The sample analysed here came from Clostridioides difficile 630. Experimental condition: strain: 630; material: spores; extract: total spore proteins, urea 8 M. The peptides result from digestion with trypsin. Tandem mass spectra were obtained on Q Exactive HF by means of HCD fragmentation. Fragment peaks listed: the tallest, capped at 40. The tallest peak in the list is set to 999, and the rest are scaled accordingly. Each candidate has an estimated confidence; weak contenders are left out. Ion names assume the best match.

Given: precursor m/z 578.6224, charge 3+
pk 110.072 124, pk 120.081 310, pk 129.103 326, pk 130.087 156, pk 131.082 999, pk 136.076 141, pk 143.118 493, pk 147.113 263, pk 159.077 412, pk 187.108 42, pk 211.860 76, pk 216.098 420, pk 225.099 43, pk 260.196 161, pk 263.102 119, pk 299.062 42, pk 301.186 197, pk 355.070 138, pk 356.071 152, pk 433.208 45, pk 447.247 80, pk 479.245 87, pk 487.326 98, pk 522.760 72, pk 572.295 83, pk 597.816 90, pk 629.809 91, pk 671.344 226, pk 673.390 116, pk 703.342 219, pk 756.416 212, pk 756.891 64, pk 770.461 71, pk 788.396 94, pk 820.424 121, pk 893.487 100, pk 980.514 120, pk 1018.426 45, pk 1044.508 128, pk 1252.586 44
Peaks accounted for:
ion	m/z
y1 +K	147.11
y2 +I	260.20
y4 +VQ	487.33
y6 +GE	673.39
y7 +M(+15.99)	820.42
y8 2+ +H	479.25
y9 +S	1044.51
y9 2+	522.76
y10 2+ +V	572.30
y11 2+ +D	629.81
y12 2+ +F	703.34
y14 2+ +GI	788.40
b2 +SA	159.08
b3 +G	216.10
y1-H2O	129.10
y1-NH3	130.09
y8-CH4SO	893.49
y8-CH4SO 2+	447.25
y9-CH4SO	980.51
y12-CH4SO 2+	671.34
a2	131.08
int VS	187.11
int SH	225.10
int FD	263.10
int GIFD	433.21
imm. H	110.07
imm. F	120.08
Top hit: SAGIFDVSHM(+15.99)GEVQIK (0.99)
Modifications: oxidation on M10 | Formula: C75H120N20O25S | Calculated mass: 1732.8454 Da | Backbone bonds with an ion: 12 of 15 | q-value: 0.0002 | Taxon: Clostridioides difficile | Neutral mass: 1732.845 Da | Order not fixed by the main ion series: S1-A2, G11-E12, V13-Q14